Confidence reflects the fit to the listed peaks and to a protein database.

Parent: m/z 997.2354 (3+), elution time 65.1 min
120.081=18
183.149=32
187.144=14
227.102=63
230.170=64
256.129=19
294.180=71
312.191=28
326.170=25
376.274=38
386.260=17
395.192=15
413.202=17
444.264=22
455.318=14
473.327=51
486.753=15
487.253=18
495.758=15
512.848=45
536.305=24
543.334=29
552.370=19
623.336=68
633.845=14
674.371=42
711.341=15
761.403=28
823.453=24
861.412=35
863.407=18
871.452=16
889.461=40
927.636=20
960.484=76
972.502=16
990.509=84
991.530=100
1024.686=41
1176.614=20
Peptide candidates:
- [TMT6plex]-PC[Carbamidomethyl]IC[Carbamidomethyl]TVPEVSSVFIFPPK[TMT6plex]PK[TMT6plex]	0.90
Modified residues: a TMT 6/10/11-plex tag on the N-terminus, carbamidomethylation on C2, carbamidomethylation on C4, a TMT 6/10/11-plex tag on K18 and a TMT 6/10/11-plex tag on K20 | Formula: C131[13C]12H228N27[15N]3O34S2 | Calculated monoisotopic mass: 2988.6789 Da | Mass error: +1.8 ppm | Bonds covered: 7 of 19
Ion assignments:
imm F	120.08
intact tag	230.17
VPE internal	326.17
y1	376.27
PEVS internal	413.20
y2-H2O	455.32
y2	473.33
b2	487.25
y5^2+	512.85
PPK[TMT6plex] internal	552.37
b5	861.41
y4	927.64
b6	960.48
y5	1024.69

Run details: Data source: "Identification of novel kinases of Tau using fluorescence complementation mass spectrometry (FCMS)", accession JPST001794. Species sampled: Homo sapiens. Sample conditions: treatment: in vitro phosphorylation by ZAP70. The proteins were cleaved with trypsin.